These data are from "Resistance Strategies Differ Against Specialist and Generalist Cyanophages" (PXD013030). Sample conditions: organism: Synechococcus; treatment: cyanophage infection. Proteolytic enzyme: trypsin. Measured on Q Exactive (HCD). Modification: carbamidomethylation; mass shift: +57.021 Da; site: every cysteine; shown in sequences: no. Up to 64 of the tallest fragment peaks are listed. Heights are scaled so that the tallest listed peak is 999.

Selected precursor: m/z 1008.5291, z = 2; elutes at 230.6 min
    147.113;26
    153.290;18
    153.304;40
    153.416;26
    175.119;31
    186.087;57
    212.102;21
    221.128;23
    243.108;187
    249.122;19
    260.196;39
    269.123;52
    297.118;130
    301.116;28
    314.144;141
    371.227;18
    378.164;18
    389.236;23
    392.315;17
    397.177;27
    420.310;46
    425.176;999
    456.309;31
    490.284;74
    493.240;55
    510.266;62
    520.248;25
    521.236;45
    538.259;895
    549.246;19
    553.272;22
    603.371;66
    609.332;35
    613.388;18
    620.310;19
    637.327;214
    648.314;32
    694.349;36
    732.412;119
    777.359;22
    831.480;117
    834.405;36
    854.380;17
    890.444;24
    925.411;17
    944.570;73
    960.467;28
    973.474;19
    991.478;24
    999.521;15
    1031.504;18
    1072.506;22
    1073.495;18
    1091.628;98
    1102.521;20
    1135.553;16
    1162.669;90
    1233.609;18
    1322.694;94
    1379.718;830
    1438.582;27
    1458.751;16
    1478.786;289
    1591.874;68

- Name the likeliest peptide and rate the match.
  {"(pyro)-QAGGQLVGCAFIVELTELK": "firm, 99%"}

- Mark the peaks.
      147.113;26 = y1
    153.290;18 = ?
    153.304;40 = ?
    153.416;26 = ?
    175.119;31 = ?
    186.087;57 = GQ internal
    212.102;21 = a3
    221.128;23 = ?
    243.108;187 = GGQ internal
    249.122;19 = ?
    260.196;39 = y2
    269.123;52 = a4
    297.118;130 = b4
    301.116;28 = ?
    314.144;141 = AGGQ internal
    371.227;18 = y3-H2O
    378.164;18 = ?
    389.236;23 = y3
    392.315;17 = ?
    397.177;27 = ?
    420.310;46 = ?
    425.176;999 = b5
    456.309;31 = ?
    490.284;74 = y4
    493.240;55 = ?
    510.266;62 = a6
    520.248;25 = b6-H2O
    521.236;45 = b6-NH3
    538.259;895 = b6
    549.246;19 = ?
    553.272;22 = ?
    603.371;66 = y5
    609.332;35 = a7
    613.388;18 = ?
    620.310;19 = ?
    637.327;214 = b7
    648.314;32 = ?
    694.349;36 = b8
    732.412;119 = y6
    777.359;22 = ?
    831.480;117 = y7
    834.405;36 = ?
    854.380;17 = b9
    890.444;24 = ?
    925.411;17 = b10
    944.570;73 = y8
    960.467;28 = ?
    973.474;19 = ?
    991.478;24 = ?
    999.521;15 = precursor-H2O^2+
    1031.504;18 = ?
    1072.506;22 = ?
    1073.495;18 = ?
    1091.628;98 = y9
    1102.521;20 = ?
    1135.553;16 = ?
    1162.669;90 = y10
    1233.609;18 = ?
    1322.694;94 = y11
    1379.718;830 = y12
    1438.582;27 = ?
    1458.751;16 = ?
    1478.786;289 = y13
    1591.874;68 = y14

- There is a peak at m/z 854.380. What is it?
  The m/z 854.380 peak is b9, meaning the first 9 residues (QAGGQLVGC), charge 1+.

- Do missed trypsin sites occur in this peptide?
  There are none.

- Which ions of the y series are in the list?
  y1, y2, y3, y4, y5, y6, y7, y8, y9, y10, y11, y12, y13 and y14.

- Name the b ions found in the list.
  b4, b5, b6, b7, b8, b9 and b10.